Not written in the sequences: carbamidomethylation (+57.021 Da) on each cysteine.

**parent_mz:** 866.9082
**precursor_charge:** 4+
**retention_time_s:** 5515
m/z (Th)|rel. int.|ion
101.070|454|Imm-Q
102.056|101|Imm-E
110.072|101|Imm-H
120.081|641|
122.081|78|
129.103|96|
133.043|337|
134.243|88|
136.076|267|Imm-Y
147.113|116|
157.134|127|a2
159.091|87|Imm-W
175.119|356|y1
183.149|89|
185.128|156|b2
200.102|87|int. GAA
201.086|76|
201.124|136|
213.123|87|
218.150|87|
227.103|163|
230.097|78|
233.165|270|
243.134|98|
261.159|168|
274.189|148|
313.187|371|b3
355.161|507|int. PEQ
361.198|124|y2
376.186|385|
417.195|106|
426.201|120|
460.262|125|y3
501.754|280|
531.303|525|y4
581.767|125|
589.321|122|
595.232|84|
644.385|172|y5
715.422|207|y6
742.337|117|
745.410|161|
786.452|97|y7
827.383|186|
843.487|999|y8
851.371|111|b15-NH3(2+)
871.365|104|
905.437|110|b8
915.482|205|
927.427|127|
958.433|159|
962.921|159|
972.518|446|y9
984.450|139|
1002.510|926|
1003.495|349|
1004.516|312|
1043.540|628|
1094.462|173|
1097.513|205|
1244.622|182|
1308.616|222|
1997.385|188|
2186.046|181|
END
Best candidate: ALQLQGMYEVHVDSM(ox)DYPEQAAEGAALAVWR - 0.55 / ALQLQGM(ox)YEVHVDSMDYPEQAAEGAALAVWR - 0.30
Same sequence; the site is what is uncertain.
Neutral mass: 3463.604 Da

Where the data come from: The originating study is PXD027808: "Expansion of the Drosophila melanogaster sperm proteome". This sample is of Drosophila melanogaster origin. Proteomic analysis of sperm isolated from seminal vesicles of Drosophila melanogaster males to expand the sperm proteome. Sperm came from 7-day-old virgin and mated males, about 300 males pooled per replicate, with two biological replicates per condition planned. Proteolytic enzyme: trypsin. Spectrometer: Q Exactive.